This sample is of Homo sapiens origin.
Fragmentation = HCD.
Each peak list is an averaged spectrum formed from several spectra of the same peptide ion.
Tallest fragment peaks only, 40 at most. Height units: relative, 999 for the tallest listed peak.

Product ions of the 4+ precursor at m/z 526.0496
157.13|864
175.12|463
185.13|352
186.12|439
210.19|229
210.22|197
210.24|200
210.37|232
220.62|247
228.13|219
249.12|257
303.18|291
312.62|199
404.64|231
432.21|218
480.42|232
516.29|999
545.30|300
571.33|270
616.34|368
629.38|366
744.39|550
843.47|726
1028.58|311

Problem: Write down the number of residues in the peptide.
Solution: Residues: 19.

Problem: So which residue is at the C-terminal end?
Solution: Residue: arginine (R).

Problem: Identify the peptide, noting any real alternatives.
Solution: ALNDKFASLIGKVQALEQR
Estimated confidence: near certain, 99%

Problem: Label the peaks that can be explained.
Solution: 157.13 a2+, 175.12 y1+, 185.13 b2+, 186.12 int(GK), 228.13 int(LN), 303.18 y2+, 432.21 y3+, 545.30 y4+, 571.33 y10++, 616.34 y5+, 744.39 y6+, 843.47 y7+, 1028.58 y9+

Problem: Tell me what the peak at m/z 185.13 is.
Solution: m/z 185.13, ion b2+, the first 2 residues (AL), charge 1+.